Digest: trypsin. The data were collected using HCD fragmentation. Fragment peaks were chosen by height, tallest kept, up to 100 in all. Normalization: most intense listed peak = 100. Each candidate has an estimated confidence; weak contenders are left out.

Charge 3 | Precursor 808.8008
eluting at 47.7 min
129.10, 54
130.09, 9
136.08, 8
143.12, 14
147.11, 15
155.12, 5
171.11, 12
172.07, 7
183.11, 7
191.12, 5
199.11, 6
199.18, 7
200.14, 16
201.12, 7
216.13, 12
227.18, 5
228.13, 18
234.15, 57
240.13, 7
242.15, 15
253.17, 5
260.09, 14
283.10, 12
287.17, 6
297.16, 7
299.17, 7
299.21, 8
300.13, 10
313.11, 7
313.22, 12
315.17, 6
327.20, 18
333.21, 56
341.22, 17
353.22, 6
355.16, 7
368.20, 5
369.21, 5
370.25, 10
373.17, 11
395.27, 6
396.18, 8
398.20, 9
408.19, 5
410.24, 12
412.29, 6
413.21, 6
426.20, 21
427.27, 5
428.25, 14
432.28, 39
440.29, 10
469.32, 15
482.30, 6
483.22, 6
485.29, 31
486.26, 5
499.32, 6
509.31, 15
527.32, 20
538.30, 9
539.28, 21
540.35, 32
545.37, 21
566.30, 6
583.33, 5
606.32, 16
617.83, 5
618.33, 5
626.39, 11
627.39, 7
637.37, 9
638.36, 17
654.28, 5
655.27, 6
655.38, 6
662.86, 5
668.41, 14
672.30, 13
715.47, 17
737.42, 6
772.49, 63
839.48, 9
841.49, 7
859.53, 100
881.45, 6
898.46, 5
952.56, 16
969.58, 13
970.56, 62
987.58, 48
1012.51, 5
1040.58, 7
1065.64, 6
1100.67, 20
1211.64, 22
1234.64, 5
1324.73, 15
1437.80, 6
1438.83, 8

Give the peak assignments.
- y1 +K, 147.11
- y2 +S, 234.15
- y3 +V, 333.21
- y4 +V, 432.28
- y5 +L, 545.37
- y7 +GL, 715.47
- y8 +G, 772.49
- y9 +S, 859.53
- y10 +Q, 987.58
- y11 +L, 1100.67
- b2 +AK, 200.14
- b4 +AV, 370.25
- b5 +G, 427.27
- b6 +I, 540.35
- b7 +Q, 668.41
- b9 +GN, 839.48
- b10 +L, 952.56
- b13 +SGD, 1211.64
- b13++, 606.32
- b14 +L, 1324.73
- b14++, 662.86
- b15 +L, 1437.80
- y1-H2O, 129.10
- y1-NH3, 130.09
- y2-H2O, 216.13
- y10-H2O, 969.58
- y10-NH3, 970.56
- y10-H2O++, 485.29
- b2-NH3, 183.11
- b3-H2O, 253.17
- b4-NH3, 353.22
- b5-NH3, 410.24
- internal AV-CO, 143.12
- internal AV, 171.11
- internal GN, 172.07
- internal LL-CO, 199.18
- internal LS, 201.12
- internal LL, 227.18
- internal NL, 228.13
- internal IQ, 242.15
- internal SGD, 260.09
- internal NLS-H2O, 297.16
- internal GIQ, 299.17
- internal KAV, 299.21
- internal QGN, 300.13
- internal NLS, 315.17
- internal AVGI, 341.22
- internal LSGD, 373.17
- internal IQGN, 413.21

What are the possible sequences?
AKAVGIQGNLSGDLLQSGGLLVVSK, probability 99%

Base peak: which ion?
At m/z 859.53 the ion is y9, which denotes the last 9 residues (SGGLLVVSK), charge 1+.

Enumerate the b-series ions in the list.
b2, b4, b5, b6, b7, b9, b10, b13, b14 and b15.